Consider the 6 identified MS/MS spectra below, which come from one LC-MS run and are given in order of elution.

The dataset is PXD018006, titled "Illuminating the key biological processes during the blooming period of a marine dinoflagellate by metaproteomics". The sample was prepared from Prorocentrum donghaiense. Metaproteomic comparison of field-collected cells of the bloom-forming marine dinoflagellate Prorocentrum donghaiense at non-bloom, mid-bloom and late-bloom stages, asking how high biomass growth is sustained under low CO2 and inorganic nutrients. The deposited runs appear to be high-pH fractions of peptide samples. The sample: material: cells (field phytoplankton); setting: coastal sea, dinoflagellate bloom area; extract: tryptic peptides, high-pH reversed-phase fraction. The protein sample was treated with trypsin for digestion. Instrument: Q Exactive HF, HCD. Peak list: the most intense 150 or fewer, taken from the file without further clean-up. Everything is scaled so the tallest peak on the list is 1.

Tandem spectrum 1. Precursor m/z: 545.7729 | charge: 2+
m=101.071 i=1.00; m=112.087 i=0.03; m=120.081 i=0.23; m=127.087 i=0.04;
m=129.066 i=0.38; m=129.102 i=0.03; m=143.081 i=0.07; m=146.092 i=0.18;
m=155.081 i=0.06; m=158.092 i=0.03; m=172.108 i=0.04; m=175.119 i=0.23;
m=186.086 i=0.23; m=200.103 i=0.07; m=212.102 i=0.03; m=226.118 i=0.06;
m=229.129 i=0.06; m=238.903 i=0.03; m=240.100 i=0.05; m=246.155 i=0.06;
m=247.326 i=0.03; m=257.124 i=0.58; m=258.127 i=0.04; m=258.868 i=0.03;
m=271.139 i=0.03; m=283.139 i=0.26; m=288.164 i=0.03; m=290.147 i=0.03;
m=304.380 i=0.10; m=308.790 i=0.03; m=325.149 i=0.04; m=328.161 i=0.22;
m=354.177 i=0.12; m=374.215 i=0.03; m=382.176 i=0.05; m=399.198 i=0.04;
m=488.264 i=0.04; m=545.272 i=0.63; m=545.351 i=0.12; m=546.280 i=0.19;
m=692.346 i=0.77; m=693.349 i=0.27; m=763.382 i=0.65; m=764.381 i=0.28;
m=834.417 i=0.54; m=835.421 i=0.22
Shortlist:
1) AGQAAFGNQAR (firm)
Peak labels: 101.071 -> a(2), 112.087 -> Imm-R-NH3, 120.081 -> Imm-F, 129.066 -> b(2), 143.081 -> int AA, 158.092 -> y(1)-NH3, 172.108 -> int QA-CO, 175.119 -> y(1), 186.086 -> int GQ, 200.103 -> int QA, 229.129 -> a(3), 240.100 -> b(3)-NH3, 246.155 -> y(2), 257.124 -> b(3), 258.127 -> b(3) iso1, 271.139 -> int QAA, 290.147 -> int AAF, 328.161 -> b(4), 374.215 -> y(3), 382.176 -> b(5)-NH3, 399.198 -> b(5), 692.346 -> y(6), 693.349 -> y(6) iso1, 763.382 -> y(7), 764.381 -> y(7) iso1, 834.417 -> y(8), 835.421 -> y(8) iso1

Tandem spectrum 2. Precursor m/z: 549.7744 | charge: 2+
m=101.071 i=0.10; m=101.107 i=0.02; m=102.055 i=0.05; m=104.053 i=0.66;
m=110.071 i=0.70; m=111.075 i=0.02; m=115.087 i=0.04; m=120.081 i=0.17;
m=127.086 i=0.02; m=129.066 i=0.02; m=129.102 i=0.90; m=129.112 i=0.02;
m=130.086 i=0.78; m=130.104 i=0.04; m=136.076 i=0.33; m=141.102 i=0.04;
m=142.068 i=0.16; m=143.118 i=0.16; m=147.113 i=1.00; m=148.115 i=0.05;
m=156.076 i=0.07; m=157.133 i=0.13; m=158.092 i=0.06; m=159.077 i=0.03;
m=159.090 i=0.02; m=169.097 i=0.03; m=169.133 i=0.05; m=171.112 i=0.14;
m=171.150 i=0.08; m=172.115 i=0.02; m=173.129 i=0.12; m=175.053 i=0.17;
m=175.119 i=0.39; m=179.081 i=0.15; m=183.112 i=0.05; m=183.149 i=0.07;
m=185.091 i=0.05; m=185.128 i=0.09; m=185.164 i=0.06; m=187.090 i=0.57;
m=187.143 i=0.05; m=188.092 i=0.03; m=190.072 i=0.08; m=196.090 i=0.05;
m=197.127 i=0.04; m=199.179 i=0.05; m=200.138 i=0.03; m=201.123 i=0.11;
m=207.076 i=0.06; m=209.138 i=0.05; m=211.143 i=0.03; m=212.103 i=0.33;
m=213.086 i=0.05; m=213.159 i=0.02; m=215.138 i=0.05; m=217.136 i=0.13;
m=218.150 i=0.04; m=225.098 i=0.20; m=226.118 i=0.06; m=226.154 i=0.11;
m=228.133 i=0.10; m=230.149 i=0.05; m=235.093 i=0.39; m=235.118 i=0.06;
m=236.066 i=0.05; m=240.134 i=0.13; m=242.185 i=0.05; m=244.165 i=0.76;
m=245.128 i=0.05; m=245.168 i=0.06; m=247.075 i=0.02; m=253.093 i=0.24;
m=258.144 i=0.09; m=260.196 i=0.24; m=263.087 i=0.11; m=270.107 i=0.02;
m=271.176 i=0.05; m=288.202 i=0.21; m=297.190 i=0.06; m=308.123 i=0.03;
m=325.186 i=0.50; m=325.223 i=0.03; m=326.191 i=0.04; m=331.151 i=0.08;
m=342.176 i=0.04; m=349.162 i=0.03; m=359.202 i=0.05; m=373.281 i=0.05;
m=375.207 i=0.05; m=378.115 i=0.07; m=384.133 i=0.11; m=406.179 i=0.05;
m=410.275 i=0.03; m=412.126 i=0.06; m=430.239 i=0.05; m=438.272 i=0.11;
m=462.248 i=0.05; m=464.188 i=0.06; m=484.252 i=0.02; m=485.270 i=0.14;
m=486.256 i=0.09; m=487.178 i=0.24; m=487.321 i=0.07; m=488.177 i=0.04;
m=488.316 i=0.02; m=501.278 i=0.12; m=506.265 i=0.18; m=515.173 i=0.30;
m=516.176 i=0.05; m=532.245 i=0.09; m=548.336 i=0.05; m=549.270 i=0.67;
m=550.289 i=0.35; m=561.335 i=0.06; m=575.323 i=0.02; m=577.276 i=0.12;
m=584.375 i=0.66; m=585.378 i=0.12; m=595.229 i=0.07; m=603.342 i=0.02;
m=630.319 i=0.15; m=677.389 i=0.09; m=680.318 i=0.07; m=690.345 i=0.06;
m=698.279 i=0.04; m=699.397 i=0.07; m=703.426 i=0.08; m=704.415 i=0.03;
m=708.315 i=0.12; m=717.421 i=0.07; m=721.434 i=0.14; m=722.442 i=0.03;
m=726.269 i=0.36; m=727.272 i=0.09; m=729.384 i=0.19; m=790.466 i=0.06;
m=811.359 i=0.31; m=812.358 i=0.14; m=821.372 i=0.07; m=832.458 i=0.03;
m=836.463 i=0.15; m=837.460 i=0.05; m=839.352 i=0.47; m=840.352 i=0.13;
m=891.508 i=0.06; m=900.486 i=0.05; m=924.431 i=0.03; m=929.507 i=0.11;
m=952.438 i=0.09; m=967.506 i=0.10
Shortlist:
1) MMDHPNIIK (firm)
Peak labels: 101.107 -> Imm-K, 104.053 -> Imm-M, 110.071 -> Imm-H, 111.075 -> Imm-H iso1, 129.102 -> y(1)-H2O, 130.086 -> y(1)-NH3, 130.104 -> y(1)-H2O iso1, 147.113 -> y(1), 148.115 -> y(1) iso1, 200.138 -> int NI-CO, 212.103 -> int PN, 225.098 -> int DH-CO, 228.133 -> int NI, 235.093 -> a(2), 235.118 -> int HP, 242.185 -> y(2)-H2O, 244.165 -> y(4)^2+, 247.075 -> int MD, 253.093 -> int DH, 260.196 -> y(2), 263.087 -> b(2), 325.186 -> int PNI, 326.191 -> int PNI iso1, 349.162 -> int HPN, 373.281 -> y(3), 378.115 -> b(3), 384.133 -> int MDH, 438.272 -> int PNII, 462.248 -> int HPNI, 464.188 -> int DHPN, 484.252 -> y(8)^2+, 487.178 -> a(4), 487.321 -> y(4), 488.177 -> a(4) iso1, 515.173 -> b(4), 516.176 -> b(4) iso1, 584.375 -> y(5), 585.378 -> y(5) iso1, 698.279 -> a(6), 704.415 -> y(6)-NH3, 721.434 -> y(6), 722.442 -> y(6) iso1, 726.269 -> b(6), 727.272 -> b(6) iso1, 811.359 -> a(7), 812.358 -> a(7) iso1, 836.463 -> y(7), 837.460 -> y(7) iso1, 839.352 -> b(7), 840.352 -> b(7) iso1, 952.438 -> b(8), 967.506 -> y(8)

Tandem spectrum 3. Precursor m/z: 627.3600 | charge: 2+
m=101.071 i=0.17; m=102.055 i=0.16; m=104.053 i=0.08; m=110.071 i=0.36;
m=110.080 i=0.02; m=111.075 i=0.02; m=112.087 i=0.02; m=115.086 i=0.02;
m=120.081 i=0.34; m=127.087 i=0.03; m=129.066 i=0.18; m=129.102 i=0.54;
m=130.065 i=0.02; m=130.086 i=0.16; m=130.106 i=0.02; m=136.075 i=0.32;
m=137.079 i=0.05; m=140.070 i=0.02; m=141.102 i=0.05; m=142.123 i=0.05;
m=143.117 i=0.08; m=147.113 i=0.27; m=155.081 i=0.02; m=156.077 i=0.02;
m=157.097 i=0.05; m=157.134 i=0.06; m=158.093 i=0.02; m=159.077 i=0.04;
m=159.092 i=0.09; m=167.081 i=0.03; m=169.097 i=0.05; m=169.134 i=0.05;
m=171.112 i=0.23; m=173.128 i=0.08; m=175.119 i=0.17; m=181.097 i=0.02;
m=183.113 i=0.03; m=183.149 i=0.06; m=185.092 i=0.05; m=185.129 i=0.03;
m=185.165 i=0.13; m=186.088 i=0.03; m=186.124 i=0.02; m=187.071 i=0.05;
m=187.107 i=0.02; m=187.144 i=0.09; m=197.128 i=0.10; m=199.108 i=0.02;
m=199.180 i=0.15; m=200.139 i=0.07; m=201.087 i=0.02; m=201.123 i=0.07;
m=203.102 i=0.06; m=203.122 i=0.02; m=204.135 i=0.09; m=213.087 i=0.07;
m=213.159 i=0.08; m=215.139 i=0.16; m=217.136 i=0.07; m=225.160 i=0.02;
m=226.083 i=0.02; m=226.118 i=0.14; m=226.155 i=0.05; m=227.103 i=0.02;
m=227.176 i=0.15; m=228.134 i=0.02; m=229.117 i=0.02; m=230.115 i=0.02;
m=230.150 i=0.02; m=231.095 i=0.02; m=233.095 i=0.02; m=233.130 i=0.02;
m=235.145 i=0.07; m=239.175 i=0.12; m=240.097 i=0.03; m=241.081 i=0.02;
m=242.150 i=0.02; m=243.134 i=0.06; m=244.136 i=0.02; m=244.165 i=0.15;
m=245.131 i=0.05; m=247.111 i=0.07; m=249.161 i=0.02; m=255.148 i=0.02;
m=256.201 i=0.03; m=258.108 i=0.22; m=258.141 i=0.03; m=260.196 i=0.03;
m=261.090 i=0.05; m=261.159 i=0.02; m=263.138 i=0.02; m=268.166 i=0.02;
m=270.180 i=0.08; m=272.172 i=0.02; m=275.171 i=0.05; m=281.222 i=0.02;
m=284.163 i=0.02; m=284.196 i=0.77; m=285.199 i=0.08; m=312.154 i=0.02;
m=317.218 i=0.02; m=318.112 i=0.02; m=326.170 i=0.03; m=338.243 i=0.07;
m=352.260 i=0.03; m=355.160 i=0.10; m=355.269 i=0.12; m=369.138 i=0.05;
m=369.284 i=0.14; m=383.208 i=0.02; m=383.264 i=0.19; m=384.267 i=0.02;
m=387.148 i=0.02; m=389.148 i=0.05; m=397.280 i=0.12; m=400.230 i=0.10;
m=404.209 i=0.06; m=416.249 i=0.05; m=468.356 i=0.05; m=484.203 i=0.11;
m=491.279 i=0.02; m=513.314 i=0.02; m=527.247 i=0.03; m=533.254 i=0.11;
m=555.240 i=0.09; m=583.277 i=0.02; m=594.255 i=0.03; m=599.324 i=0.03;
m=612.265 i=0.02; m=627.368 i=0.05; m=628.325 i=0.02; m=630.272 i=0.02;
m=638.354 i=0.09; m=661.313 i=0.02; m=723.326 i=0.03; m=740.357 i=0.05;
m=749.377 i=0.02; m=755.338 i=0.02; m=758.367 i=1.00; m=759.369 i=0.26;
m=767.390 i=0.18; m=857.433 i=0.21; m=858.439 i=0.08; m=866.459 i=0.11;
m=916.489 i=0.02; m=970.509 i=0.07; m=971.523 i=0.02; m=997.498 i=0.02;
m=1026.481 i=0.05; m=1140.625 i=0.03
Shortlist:
1) IGLLVPQEEAGK (firm)
Peak labels: 101.071 -> Imm-Q, 102.055 -> Imm-E, 129.102 -> y(1)-H2O, 130.086 -> y(1)-NH3, 130.106 -> y(1)-H2O iso1, 143.117 -> a(2), 147.113 -> y(1), 171.112 -> b(2), 186.124 -> y(2)-H2O, 187.107 -> y(2)-NH3, 204.135 -> y(2), 240.097 -> int EAG-H2O, 256.201 -> a(3), 258.108 -> int EAG, 258.141 -> y(3)-NH3, 275.171 -> y(3), 284.196 -> b(3), 285.199 -> b(3) iso1, 355.160 -> int PQE, 369.138 -> int QEE-H2O, 369.284 -> a(4), 383.264 -> int GLLV, 384.267 -> int GLLV iso1, 387.148 -> int QEE, 397.280 -> b(4), 404.209 -> y(4), 484.203 -> int PQEE, 533.254 -> y(5), 555.240 -> int PQEEA, 612.265 -> int PQEEAG, 661.313 -> y(6), 740.357 -> y(7)-H2O, 758.367 -> y(7), 759.369 -> y(7) iso1, 857.433 -> y(8), 858.439 -> y(8) iso1, 1140.625 -> y(11)

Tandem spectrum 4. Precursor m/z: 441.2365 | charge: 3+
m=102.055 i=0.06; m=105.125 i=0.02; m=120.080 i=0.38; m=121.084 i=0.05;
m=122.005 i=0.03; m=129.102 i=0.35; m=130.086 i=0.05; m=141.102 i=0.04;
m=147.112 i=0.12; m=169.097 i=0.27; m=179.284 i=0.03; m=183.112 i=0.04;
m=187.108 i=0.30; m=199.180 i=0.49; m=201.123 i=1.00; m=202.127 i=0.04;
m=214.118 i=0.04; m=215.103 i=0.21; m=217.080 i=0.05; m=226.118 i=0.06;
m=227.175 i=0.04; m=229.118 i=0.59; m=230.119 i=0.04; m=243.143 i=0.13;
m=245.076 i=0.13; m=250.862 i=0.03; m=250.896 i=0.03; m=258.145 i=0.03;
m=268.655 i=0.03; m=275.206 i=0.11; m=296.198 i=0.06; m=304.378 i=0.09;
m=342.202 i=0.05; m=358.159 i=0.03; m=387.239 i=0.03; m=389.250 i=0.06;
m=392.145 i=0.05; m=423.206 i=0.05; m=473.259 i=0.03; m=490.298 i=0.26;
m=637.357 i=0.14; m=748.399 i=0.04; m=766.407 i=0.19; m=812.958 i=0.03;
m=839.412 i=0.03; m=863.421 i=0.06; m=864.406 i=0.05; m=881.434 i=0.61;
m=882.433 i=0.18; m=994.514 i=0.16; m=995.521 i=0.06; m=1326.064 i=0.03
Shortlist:
1) VDLIDEFTNKK (firm)
Peak labels: 102.055 -> Imm-E, 120.080 -> Imm-F, 121.084 -> Imm-F iso1, 129.102 -> y(1)-H2O, 130.086 -> y(1)-NH3, 147.112 -> y(1), 187.108 -> a(2), 199.180 -> int LI-CO, 201.123 -> int DL-CO, 202.127 -> int DL-CO iso1, 215.103 -> b(2), 217.080 -> int DE-CO, 227.175 -> int LI, 229.118 -> int DL, 230.119 -> int DL iso1, 243.143 -> int NK, 245.076 -> int DE, 275.206 -> y(2), 342.202 -> int DLI, 358.159 -> int IDE, 389.250 -> y(3), 392.145 -> int DEF, 490.298 -> y(4), 637.357 -> y(5), 748.399 -> y(6)-H2O, 766.407 -> y(6), 863.421 -> y(7)-H2O, 864.406 -> y(7)-NH3, 881.434 -> y(7), 882.433 -> y(7) iso1, 994.514 -> y(8), 995.521 -> y(8) iso1

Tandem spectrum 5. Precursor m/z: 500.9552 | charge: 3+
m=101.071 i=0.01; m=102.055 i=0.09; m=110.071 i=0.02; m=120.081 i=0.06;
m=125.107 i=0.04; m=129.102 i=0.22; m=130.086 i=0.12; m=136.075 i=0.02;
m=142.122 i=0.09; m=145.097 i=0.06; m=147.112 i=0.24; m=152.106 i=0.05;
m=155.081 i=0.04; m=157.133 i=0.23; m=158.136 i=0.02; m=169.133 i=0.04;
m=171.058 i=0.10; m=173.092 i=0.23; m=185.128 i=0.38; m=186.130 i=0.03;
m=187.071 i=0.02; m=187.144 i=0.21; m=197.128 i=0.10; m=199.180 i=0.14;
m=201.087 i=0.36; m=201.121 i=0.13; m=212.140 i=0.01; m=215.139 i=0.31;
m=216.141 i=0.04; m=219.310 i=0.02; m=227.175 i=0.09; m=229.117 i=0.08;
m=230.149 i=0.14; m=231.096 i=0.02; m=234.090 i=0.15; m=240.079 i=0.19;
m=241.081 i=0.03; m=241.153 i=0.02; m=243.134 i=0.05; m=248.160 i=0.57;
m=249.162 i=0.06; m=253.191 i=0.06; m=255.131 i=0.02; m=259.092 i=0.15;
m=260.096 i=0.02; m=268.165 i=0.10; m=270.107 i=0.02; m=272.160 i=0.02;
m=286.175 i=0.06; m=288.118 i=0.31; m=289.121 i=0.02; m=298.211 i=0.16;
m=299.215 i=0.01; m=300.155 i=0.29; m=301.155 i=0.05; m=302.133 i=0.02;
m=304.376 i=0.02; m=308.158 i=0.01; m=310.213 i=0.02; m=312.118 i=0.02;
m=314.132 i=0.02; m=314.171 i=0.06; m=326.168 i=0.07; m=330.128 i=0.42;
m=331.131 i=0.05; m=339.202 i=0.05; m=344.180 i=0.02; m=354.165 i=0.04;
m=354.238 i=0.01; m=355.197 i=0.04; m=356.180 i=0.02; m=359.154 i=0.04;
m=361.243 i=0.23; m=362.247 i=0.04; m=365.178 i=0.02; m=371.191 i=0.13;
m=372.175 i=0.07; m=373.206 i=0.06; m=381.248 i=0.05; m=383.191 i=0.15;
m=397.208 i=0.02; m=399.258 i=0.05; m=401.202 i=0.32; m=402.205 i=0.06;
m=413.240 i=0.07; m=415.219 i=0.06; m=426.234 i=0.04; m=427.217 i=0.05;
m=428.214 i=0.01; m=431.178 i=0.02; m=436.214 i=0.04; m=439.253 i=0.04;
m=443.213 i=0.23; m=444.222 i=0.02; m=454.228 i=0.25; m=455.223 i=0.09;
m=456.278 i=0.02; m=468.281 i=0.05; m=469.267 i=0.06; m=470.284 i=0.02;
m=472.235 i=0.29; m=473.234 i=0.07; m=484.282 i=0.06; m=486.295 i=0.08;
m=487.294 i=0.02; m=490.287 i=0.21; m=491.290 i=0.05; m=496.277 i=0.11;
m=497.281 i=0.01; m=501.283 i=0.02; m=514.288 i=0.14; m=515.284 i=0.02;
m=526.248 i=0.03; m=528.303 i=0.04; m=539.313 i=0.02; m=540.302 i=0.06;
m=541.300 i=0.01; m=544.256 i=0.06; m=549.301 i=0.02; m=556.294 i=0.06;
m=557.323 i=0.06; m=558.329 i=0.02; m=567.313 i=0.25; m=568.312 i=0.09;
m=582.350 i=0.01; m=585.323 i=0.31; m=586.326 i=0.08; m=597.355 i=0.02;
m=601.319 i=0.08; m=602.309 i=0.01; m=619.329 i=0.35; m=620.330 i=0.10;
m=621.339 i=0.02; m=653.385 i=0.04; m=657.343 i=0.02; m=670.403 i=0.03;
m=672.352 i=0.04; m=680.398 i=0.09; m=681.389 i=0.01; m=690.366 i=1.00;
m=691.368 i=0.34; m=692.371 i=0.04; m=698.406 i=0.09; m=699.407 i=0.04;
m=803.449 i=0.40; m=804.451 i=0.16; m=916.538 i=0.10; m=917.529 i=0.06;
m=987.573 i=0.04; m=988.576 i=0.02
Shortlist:
1) LTADIALLAEEITK (firm)
Peak labels: 102.055 -> Imm-E, 129.102 -> y(1)-H2O, 130.086 -> y(1)-NH3, 145.097 -> int TA-CO, 147.112 -> y(1), 155.081 -> int TA-H2O, 157.133 -> int IA-CO, 158.136 -> int IA-CO iso1, 173.092 -> int TA, 185.128 -> int IA, 186.130 -> int IA iso1, 187.071 -> int AD, 187.144 -> a(2), 197.128 -> b(2)-H2O, 199.180 -> int LL-CO, 201.087 -> int AE, 201.121 -> int DI-CO, 215.139 -> b(2), 216.141 -> b(2) iso1, 227.175 -> int LL, 229.117 -> int DI, 230.149 -> y(2)-H2O, 231.096 -> int EE-CO, 241.081 -> int EE-H2O, 243.134 -> int EI, 248.160 -> y(2), 249.162 -> y(2) iso1, 259.092 -> int EE, 260.096 -> int EE iso1, 268.165 -> b(3)-H2O, 270.107 -> int TAD-H2O, 286.175 -> b(3), 288.118 -> int TAD, 289.121 -> int TAD iso1, 298.211 -> int IAL, 299.215 -> int IAL iso1, 300.155 -> int ADI, 301.155 -> int ADI iso1, 312.118 -> int AEE-H2O, 314.171 -> int LAE, 326.168 -> int EIT-H2O, 330.128 -> int AEE, 331.131 -> int AEE iso1, 344.180 -> int EIT, 354.165 -> int EEI-H2O, 361.243 -> y(3), 362.247 -> y(3) iso1, 371.191 -> int ADIA, 372.175 -> int EEI, 373.206 -> a(4), 383.191 -> b(4)-H2O, 401.202 -> b(4), 402.205 -> b(4) iso1, 413.240 -> int DIAL, 443.213 -> int LAEE, 486.295 -> a(5), 487.294 -> a(5) iso1, 490.287 -> y(4), 491.290 -> y(4) iso1, 496.277 -> b(5)-H2O, 497.281 -> b(5)-H2O iso1, 514.288 -> b(5), 567.313 -> b(6)-H2O, 568.312 -> b(6)-H2O iso1, 585.323 -> b(6), 586.326 -> b(6) iso1, 601.319 -> y(5)-H2O, 619.329 -> y(5), 620.330 -> y(5) iso1, 621.339 -> y(5) iso2, 672.352 -> y(6)-H2O, 680.398 -> b(7)-H2O, 690.366 -> y(6), 691.368 -> y(6) iso1, 692.371 -> y(6) iso2, 698.406 -> b(7), 699.407 -> b(7) iso1, 803.449 -> y(7), 804.451 -> y(7) iso1, 916.538 -> y(8), 987.573 -> y(9), 988.576 -> y(9) iso1

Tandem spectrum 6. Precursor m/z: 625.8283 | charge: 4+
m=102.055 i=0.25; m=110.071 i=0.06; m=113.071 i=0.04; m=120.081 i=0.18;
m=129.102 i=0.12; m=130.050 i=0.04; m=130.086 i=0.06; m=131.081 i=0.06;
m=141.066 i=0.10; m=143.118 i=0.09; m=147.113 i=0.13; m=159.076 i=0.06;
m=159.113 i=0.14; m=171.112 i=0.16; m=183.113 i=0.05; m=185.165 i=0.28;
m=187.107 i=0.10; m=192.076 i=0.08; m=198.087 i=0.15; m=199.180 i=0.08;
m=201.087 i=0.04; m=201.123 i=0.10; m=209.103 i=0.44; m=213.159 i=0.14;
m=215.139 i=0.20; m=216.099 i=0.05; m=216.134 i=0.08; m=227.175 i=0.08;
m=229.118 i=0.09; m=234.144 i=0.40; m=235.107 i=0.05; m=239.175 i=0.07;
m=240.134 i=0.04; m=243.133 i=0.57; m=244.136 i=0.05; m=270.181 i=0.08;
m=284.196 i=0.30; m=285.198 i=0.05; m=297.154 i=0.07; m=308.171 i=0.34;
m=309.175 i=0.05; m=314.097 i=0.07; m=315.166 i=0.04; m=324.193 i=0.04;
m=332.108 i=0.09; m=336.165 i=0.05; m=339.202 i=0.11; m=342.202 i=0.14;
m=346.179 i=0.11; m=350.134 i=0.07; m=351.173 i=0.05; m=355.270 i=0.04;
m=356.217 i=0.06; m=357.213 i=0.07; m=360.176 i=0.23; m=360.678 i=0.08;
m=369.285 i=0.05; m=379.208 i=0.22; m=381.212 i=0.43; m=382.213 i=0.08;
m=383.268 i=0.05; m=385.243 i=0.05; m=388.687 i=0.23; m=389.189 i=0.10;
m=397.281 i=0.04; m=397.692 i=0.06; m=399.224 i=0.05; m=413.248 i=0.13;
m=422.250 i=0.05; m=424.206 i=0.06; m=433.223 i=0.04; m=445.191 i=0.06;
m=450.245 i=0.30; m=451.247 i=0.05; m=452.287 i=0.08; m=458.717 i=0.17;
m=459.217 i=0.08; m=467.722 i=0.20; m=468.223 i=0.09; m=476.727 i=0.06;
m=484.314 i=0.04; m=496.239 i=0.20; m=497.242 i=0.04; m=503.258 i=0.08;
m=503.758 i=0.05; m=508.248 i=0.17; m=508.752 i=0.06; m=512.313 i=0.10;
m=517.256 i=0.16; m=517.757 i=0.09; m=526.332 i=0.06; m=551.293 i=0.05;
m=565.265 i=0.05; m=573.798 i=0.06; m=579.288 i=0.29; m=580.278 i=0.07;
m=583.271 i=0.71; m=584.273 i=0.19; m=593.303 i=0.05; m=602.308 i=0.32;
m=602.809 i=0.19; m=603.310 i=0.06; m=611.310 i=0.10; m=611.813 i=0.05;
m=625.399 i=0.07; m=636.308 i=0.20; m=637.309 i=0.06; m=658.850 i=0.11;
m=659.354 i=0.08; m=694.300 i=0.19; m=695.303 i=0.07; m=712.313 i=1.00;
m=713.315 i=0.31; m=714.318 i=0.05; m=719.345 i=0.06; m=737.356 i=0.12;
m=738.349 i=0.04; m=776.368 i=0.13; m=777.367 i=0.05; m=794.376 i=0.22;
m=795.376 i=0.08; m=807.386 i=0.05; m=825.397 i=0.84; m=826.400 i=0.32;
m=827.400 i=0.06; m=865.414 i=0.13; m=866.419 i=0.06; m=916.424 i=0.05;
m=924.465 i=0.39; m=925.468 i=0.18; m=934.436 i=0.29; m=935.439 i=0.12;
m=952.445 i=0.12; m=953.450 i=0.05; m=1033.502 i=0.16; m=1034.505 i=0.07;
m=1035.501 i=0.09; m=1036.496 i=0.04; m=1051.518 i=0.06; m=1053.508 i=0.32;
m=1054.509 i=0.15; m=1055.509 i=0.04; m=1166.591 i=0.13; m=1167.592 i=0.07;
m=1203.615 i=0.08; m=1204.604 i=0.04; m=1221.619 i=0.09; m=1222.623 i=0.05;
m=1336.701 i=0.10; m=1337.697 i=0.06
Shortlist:
1) AHVAAEGAGSSIIGLLEVIESDFSK (good)
2) AHVAAEGASGSIIGLLEVIESDFSK (speculative)
The peaks leave doubt about the order of one residue pair.
Peak labels, taking the likeliest candidate: 102.055 -> Imm-E, 110.071 -> Imm-H, 120.081 -> Imm-F, 129.102 -> y(1)-H2O, 130.086 -> y(1)-NH3, 143.118 -> int VA-CO, 147.113 -> y(1), 171.112 -> int VA, 183.113 -> int SI-H2O, 185.165 -> int VI-CO, 198.087 -> int AGS-H2O, 199.180 -> int II-CO, 201.087 -> int AE, 201.123 -> int SI, 209.103 -> b(2), 213.159 -> int VI, 215.139 -> int LE-CO, 216.099 -> int AGS, 216.134 -> y(2)-H2O, 227.175 -> int II, 229.118 -> int EV, 234.144 -> y(2), 235.107 -> int FS, 243.133 -> int LE, 244.136 -> int LE iso1, 284.196 -> int IIG, 285.198 -> int IIG iso1, 308.171 -> b(3), 309.175 -> b(3) iso1, 314.097 -> int ESD-H2O, 324.193 -> int LEV-H2O, 332.108 -> int ESD, 342.202 -> int LEV, 350.134 -> int SDF, 356.217 -> int LLE, 379.208 -> b(4), 381.212 -> y(3), 382.213 -> y(3) iso1, 397.281 -> int IIGL, 422.250 -> a(5), 445.191 -> int IESD, 450.245 -> b(5), 451.247 -> b(5) iso1, 496.239 -> y(4), 497.242 -> y(4) iso1, 517.256 -> b(12)-H2O^2+, 517.757 -> b(12)-H2O^2+ iso1, 551.293 -> a(6), 565.265 -> y(5)-H2O, 573.798 -> b(13)-H2O^2+, 579.288 -> b(6), 583.271 -> y(5), 584.273 -> y(5) iso1, 602.308 -> b(14)-H2O^2+, 602.809 -> b(14)-H2O^2+ iso1, 603.310 -> b(14)-H2O^2+ iso2, 611.310 -> b(14)^2+, 611.813 -> b(14)^2+ iso1, 636.308 -> b(7), 637.309 -> b(7) iso1, 658.850 -> b(15)-H2O^2+, 659.354 -> b(15)-H2O^2+ iso1, 694.300 -> y(6)-H2O, 695.303 -> y(6)-H2O iso1, 712.313 -> y(6), 713.315 -> y(6) iso1, 714.318 -> y(6) iso2, 807.386 -> y(7)-H2O, 825.397 -> y(7), 826.400 -> y(7) iso1, 827.400 -> y(7) iso2, 924.465 -> y(8), 925.468 -> y(8) iso1, 1033.502 -> b(12)-H2O, 1034.505 -> b(12)-H2O iso1, 1035.501 -> y(9)-H2O, 1036.496 -> y(9)-H2O iso1, 1051.518 -> b(12), 1053.508 -> y(9), 1054.509 -> y(9) iso1, 1055.509 -> y(9) iso2, 1166.591 -> y(10), 1167.592 -> y(10) iso1, 1203.615 -> b(14)-H2O, 1221.619 -> b(14), 1222.623 -> b(14) iso1, 1336.701 -> y(12), 1337.697 -> y(12) iso1